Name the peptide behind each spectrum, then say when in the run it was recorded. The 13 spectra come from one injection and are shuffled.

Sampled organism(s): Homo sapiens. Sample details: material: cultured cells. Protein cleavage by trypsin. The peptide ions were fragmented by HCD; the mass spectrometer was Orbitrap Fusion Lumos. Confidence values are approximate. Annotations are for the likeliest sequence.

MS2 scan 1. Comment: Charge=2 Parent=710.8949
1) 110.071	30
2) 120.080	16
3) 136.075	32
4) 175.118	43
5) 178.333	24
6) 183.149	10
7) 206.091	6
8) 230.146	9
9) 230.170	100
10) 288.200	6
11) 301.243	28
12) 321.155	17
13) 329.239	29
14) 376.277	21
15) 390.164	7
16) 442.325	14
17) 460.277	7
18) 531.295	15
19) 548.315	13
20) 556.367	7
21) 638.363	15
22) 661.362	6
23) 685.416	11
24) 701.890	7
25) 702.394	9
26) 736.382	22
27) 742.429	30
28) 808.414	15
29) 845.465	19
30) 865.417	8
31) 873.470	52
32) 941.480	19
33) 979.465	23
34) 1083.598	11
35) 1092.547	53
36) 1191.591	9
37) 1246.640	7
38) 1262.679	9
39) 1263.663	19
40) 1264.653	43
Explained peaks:
175.118,y1 +R
548.315,y4 +PIY
736.382,y6 +GM
865.417,y7 +E
979.465,y8 +N
1092.547,y9 +L
329.239,b1 +[+229.1629]-V
442.325,b2 +L
556.367,b3 +N
685.416,b4 +E
742.429,b5 +G
873.470,b6 +M
1083.598,b8 +PI
321.155,y2-NH3
531.295,y4-NH3
301.243,a1
701.890,p-H2O²⁺
702.394,p-NH3²⁺
136.075,Y immonium
230.170,whole tag
Leading candidate: [+229.1629]-VLNEGMPIYR
Conf.: confident, 99%
Not ruled out: none in contention
Eluted at 56.3 min

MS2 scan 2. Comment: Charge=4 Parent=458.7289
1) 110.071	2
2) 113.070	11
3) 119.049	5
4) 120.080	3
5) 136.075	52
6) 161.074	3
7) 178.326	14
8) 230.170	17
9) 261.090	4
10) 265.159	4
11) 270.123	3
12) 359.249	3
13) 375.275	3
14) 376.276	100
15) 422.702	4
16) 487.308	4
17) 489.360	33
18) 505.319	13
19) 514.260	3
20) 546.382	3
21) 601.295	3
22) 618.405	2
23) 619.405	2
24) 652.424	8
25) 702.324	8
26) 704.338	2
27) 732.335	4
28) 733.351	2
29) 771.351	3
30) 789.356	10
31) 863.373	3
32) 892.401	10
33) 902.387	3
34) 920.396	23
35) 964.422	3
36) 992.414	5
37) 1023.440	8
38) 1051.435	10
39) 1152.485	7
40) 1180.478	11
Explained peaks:
376.276,y1 +K[+229.1629]
489.360,y2 +L
652.424,y3 +Y
702.324,b6
789.356,b7 +S
920.396,b8 +M
1051.435,b9 +M
1180.478,b10 +E
359.249,y1-NH3
771.351,b7-H2O
902.387,b8-H2O
161.074,a2
892.401,a8
1023.440,a9
1152.485,a10
261.090,int. ME
514.260,int. LRED
136.075,Y immonium
230.170,whole tag
Leading candidate: GMLREDSMMEYLK[+229.1629]
Conf.: confident, 99%
Not ruled out: none in contention
Eluted at 60.4 min

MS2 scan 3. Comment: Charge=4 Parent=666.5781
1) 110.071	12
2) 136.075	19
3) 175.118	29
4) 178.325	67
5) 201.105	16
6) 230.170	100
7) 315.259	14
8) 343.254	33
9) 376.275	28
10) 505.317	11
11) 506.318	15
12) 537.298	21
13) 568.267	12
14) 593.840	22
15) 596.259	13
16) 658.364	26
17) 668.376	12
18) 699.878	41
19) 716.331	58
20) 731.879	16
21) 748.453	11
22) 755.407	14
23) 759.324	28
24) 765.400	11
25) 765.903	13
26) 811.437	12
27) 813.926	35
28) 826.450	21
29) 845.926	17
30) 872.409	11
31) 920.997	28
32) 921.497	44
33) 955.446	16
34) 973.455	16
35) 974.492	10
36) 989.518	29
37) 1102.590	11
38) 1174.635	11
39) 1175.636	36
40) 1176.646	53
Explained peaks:
175.118,y1 +R
716.331,y7
537.298,y8²⁺ +K[+229.1629]
593.840,y9²⁺ +L
658.364,y10²⁺ +E
731.879,y11²⁺ +M[+15.9949]
845.926,y13²⁺ +PM
596.259,b5
759.324,b6 +Y
872.409,b7 +I
973.455,b8 +T
974.492,b14²⁺
699.878,y11-CH4SO²⁺
813.926,y13-CH4SO²⁺
955.446,b8-H2O
568.267,a5
110.071,H immonium
136.075,Y immonium
230.170,whole tag
Leading candidate: IC[+57.0215]ANHYITPMM[+15.9949]ELK[+229.1629]PNAGSDR
Conf.: fairly confident, 90%
Not ruled out: IC[+57.0215]ANHYITPM[+15.9949]MELK[+229.1629]PNAGSDR [doubtful, 5%]
The peaks do not settle the modification site.
Eluted at 43.6 min

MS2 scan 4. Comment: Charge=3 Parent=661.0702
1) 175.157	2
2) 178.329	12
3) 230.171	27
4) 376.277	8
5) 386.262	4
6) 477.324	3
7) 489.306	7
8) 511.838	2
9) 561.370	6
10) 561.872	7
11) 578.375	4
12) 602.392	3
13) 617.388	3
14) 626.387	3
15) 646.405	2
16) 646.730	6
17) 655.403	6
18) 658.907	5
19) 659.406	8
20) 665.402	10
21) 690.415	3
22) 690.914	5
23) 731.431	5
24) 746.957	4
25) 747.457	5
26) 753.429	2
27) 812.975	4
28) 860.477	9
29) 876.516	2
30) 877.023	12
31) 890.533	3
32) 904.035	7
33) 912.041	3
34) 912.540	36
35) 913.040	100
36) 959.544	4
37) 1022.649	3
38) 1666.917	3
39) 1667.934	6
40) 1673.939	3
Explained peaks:
376.277,y1 +K[+229.1629]
477.324,y2 +T
578.375,y3 +T
665.402,y4 +S
511.838,y5²⁺ +K[+229.1629]
561.370,y6²⁺ +V
690.415,y8²⁺ +EE
746.957,y9²⁺ +I
617.388,y10³⁺ +K[+229.1629]
489.306,b2 +MK[+229.1629]
602.392,b3 +I
731.431,b4 +E
860.477,b5 +E
959.544,b6 +V
658.907,b7²⁺ +K[+229.1629]
655.403,p-NH3³⁺
230.171,whole tag
561.872,y6²⁺ M+1
690.914,y8²⁺ M+1
747.457,y9²⁺ M+1
Leading candidate: MK[+229.1629]IEEVK[+229.1629]STTK[+229.1629]
Conf.: confident, 99%
Not ruled out: none in contention
Eluted at 33.1 min

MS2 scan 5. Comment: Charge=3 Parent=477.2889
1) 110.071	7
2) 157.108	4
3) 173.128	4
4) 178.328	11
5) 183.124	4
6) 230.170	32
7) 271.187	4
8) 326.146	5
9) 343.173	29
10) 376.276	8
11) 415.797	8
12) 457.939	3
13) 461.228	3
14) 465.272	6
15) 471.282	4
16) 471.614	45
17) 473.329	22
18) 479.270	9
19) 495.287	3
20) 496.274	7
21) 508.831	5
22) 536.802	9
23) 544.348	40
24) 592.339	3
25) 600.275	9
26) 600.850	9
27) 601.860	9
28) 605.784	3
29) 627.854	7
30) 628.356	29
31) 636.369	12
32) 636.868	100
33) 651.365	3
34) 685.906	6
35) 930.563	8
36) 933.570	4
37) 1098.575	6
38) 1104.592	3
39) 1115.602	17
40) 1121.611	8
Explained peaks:
376.276,y1 +K[+229.1629]
473.329,y2 +P
415.797,y3²⁺ +K[+229.1629]
508.831,y5²⁺ +GE
544.348,y6²⁺ +A
601.860,y7²⁺ +D
343.173,b3 +RAD
600.275,b6 +AGE
479.270,b7²⁺ +K[+229.1629]
326.146,b3-NH3
471.282,p-H2O³⁺
471.614,p-NH3³⁺
230.170,whole tag
Leading candidate: RADAGEK[+229.1629]PK[+229.1629]
Conf.: confident, 99%
Not ruled out: none in contention
Eluted at 17.8 min

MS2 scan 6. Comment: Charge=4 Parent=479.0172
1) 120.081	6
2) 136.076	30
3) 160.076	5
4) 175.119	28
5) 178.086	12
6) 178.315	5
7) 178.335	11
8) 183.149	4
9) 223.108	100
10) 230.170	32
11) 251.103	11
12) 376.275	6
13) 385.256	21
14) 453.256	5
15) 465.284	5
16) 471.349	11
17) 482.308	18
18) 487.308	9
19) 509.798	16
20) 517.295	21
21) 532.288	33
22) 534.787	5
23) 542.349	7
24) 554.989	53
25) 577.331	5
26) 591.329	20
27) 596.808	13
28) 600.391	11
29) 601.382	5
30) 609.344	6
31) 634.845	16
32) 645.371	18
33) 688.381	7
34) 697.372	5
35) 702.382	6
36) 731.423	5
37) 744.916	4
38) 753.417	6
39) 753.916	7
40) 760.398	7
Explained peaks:
175.119,y1 +R
385.256,y3 +PL
482.308,y4 +P
645.371,y5 +Y
760.398,y6 +D
532.288,y8²⁺ +FR
596.808,y9²⁺ +E
517.295,y10³⁺ +K[+229.1629]
554.989,y11³⁺ +L
609.344,y12³⁺ +Y
251.103,b2 +SY
577.331,b7²⁺
634.845,b8²⁺ +D
465.284,y4-NH3
223.108,a2
471.349,int. LK[+229.1629]
487.308,int. K[+229.1629]E
600.391,int. LK[+229.1629]E
120.081,F immonium
136.076,Y immonium
230.170,whole tag
Leading candidate: SYLK[+229.1629]EFRDYPPLR
Conf.: confident, 99%
Not ruled out: none in contention
Eluted at 45.1 min

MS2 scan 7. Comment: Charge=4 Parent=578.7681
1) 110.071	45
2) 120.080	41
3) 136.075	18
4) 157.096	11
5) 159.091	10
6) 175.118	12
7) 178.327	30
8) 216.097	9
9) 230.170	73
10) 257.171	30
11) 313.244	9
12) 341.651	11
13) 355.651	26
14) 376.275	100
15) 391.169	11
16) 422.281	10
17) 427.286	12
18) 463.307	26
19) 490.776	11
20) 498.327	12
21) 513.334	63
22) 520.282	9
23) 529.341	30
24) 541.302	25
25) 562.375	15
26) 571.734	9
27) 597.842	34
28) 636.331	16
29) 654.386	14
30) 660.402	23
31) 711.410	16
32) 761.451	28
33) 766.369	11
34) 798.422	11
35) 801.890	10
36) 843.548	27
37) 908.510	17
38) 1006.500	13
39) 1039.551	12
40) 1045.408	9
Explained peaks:
376.275,y1 +K[+229.1629]
513.334,y2 +H
257.171,y2²⁺
660.402,y3 +F
761.451,y4 +T
908.510,y5 +F
1039.551,y6 +M
520.282,y6²⁺
636.331,y8²⁺ +TM
766.369,y10²⁺ +ME
801.890,y11²⁺ +A
355.651,b6²⁺
391.169,b7²⁺ +A
571.734,b10²⁺ +MET
157.096,a2
216.097,int. SQ
110.071,H immonium
120.080,F immonium
230.170,whole tag
Leading candidate: PSQMEHAMETMMFTFHK[+229.1629]
Conf.: confident, 99%
Not ruled out: none in contention
Eluted at 67.9 min

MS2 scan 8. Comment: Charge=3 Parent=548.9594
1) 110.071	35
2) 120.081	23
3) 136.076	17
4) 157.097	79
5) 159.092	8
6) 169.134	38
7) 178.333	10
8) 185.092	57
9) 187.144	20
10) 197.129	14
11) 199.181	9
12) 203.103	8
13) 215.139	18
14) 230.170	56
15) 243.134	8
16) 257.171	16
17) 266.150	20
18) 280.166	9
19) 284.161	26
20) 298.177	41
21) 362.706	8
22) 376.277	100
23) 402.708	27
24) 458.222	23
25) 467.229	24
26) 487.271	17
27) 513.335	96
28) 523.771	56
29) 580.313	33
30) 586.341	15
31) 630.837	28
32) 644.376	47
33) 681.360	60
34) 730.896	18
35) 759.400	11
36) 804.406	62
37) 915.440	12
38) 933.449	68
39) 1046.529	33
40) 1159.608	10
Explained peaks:
376.277,y1 +K[+229.1629]
513.335,y2 +H
257.171,y2²⁺
644.376,y3 +M
804.406,y4 +C[+57.0215]
402.708,y4²⁺
933.449,y5 +E
467.229,y5²⁺
1046.529,y6 +L
523.771,y6²⁺
1159.608,y7 +L
580.313,y7²⁺
630.837,y8²⁺ +T
681.360,y9²⁺ +T
730.896,y10²⁺ +V
185.092,b2 +SP
284.161,b3 +V
915.440,y5-H2O
458.222,y5-H2O²⁺
266.150,b3-H2O
157.097,a2
169.134,int. PV-CO
187.144,int. TL-CO
197.129,int. PV
203.103,int. TT
215.139,int. TL
243.134,int. LE
280.166,int. PVT-H2O
298.177,int. PVT
110.071,H immonium
230.170,whole tag
Leading candidate: SPVTTLLEC[+57.0215]MHK[+229.1629]
Conf.: confident, 99%
Not ruled out: none in contention
Eluted at 59.4 min

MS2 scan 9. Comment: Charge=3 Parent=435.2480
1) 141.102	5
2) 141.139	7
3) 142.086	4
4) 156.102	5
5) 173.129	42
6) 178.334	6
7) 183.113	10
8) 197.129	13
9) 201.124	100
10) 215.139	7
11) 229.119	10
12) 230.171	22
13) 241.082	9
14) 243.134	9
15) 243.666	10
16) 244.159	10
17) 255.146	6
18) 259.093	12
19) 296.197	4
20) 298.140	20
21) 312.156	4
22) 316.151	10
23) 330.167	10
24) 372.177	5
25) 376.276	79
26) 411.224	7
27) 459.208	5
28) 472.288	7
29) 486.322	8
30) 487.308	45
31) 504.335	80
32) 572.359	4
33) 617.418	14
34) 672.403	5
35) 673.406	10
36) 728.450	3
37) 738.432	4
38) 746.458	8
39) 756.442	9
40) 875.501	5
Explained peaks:
376.276,y1 +K[+229.1629]
504.335,y2 +Q
617.418,y3 +I
746.458,y4 +E
875.501,y5 +E
229.119,b2 +DL
316.151,b3 +S
486.322,y2-H2O
487.308,y2-NH3
244.159,y2-NH3²⁺
728.450,y4-H2O
298.140,b3-H2O
411.224,b4-H2O
201.124,a2
215.139,int. LE-CO
241.082,int. EE-H2O
243.134,int. LE
259.093,int. EE
312.156,int. SLE-H2O
330.167,int. SLE
372.177,int. LEE
459.208,int. SLEE
230.171,whole tag
Leading candidate: DLSLEEIQK[+229.1629]
Conf.: confident, 99%
Not ruled out: none in contention
Eluted at 57.9 min

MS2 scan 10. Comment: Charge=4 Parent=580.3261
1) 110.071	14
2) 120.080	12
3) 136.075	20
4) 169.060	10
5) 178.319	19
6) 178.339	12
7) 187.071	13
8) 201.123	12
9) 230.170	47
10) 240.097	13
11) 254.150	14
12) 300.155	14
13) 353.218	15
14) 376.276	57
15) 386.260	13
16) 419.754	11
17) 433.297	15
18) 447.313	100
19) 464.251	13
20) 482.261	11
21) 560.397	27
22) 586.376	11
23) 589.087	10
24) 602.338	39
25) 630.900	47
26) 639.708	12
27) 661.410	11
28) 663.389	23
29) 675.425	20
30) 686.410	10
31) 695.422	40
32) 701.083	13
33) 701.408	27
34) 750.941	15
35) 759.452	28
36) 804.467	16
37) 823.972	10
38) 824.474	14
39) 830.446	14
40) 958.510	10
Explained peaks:
376.276,y1 +K[+229.1629]
447.313,y2 +A
560.397,y3 +I
675.425,y4 +D
804.467,y5 +E
630.900,y7²⁺ +VK[+229.1629]
695.422,y8²⁺ +E
759.452,y9²⁺ +Q
823.972,y10²⁺ +E
187.071,b2 +EG
300.155,b3 +I
686.410,y8-H2O²⁺
750.941,y9-NH3²⁺
169.060,b2-H2O
482.261,b5-H2O
201.123,int. VT
586.376,int. EVK[+229.1629]
602.338,int. K[+229.1629]ED
701.408,int. VK[+229.1629]ED
230.170,whole tag
824.474,y10²⁺ M+1
Leading candidate: EGIVTATEQEVK[+229.1629]EDIAK[+229.1629]
Conf.: confident, 99%
Not ruled out: none in contention
Eluted at 66.2 min

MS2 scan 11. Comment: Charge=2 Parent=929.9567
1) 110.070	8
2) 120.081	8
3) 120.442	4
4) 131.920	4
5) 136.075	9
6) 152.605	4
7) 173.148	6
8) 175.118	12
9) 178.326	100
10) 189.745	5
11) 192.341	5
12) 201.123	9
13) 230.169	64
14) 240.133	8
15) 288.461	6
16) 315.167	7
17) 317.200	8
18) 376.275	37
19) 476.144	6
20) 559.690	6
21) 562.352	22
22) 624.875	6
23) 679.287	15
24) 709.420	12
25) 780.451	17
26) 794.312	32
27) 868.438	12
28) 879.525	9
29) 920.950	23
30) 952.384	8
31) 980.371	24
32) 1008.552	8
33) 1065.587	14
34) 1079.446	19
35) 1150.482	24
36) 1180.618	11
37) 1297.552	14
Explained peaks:
376.275,y1 +K[+229.1629]
562.352,y2 +W
709.420,y3 +F
780.451,y4 +A
879.525,y5 +V
1065.587,y7 +GE
1180.618,y8 +D
317.200,b1 +[+229.1629]-S
679.287,b4 +C[+57.0215]SD
794.312,b5 +D
980.371,b7 +GE
1079.446,b8 +V
1150.482,b9 +A
1297.552,b10 +F
952.384,a7
920.950,p-H2O²⁺
120.081,F immonium
230.169,whole tag
Leading candidate: [+229.1629]-SC[+57.0215]SDDGEVAFWK[+229.1629]
Conf.: confident, 99%
Not ruled out: none in contention
Eluted at 62.6 min

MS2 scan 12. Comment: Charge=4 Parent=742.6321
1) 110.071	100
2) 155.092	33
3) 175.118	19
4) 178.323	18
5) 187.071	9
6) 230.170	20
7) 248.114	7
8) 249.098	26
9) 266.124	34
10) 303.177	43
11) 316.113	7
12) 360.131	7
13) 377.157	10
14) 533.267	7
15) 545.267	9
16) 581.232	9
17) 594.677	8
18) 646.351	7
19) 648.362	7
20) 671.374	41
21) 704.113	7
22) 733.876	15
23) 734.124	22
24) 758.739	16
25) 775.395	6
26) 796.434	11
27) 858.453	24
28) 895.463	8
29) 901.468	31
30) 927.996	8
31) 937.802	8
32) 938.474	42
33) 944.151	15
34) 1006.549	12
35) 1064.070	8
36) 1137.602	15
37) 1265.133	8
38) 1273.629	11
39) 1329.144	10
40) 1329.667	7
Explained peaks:
175.118,y1 +R
303.177,y2 +Q
533.267,y4 +TE
646.351,y5 +I
775.395,y6 +E
648.362,y8²⁺ +K[+229.1629]Y
594.677,y10³⁺ +K[+229.1629]E
1006.549,y12²⁺ +TE
671.374,y12³⁺
1064.070,y13²⁺ +D
1137.602,y14²⁺ +F
758.739,y14³⁺
796.434,y15³⁺ +I
858.453,y17³⁺ +GE
901.468,y18³⁺ +E
944.151,y19³⁺ +Q
266.124,b2 +HQ
581.232,b5 +EGE
248.114,b2-H2O
249.098,b2-NH3
377.157,b3-H2O
187.071,int. EG
316.113,int. EGE
110.071,H immonium
230.170,whole tag
Leading candidate: HQEGEIFDTEK[+229.1629]EK[+229.1629]YEITEQR
Conf.: confident, 99%
Not ruled out: none in contention
Eluted at 46.1 min

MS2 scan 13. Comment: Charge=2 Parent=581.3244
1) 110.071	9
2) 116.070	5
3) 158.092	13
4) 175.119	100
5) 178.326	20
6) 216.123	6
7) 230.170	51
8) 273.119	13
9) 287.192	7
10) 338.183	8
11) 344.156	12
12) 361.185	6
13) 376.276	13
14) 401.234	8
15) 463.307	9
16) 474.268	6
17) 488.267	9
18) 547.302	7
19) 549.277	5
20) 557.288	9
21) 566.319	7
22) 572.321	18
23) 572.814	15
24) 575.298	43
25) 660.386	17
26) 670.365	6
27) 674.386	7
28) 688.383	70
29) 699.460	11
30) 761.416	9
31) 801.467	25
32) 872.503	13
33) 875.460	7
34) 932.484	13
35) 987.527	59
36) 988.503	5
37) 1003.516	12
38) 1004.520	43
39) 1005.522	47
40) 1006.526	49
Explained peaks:
175.119,y1 +R
361.185,y3 +AD
474.268,y4 +I
674.386,y6 +SI
761.416,y7 +S
875.460,y8 +N
287.192,b1 +[+229.1629]-G
401.234,b2 +N
488.267,b3 +S
575.298,b4 +S
688.383,b5 +I
801.467,b6 +I
872.503,b7 +A
987.527,b8 +D
158.092,y1-NH3
273.119,y2-NH3
344.156,y3-NH3
557.288,b4-H2O
547.302,a4
660.386,a5
572.321,p-H2O²⁺
572.814,p-NH3²⁺
230.170,whole tag
Leading candidate: [+229.1629]-GNSSIIADR
Conf.: confident, 99%
Not ruled out: none in contention
Eluted at 27.6 min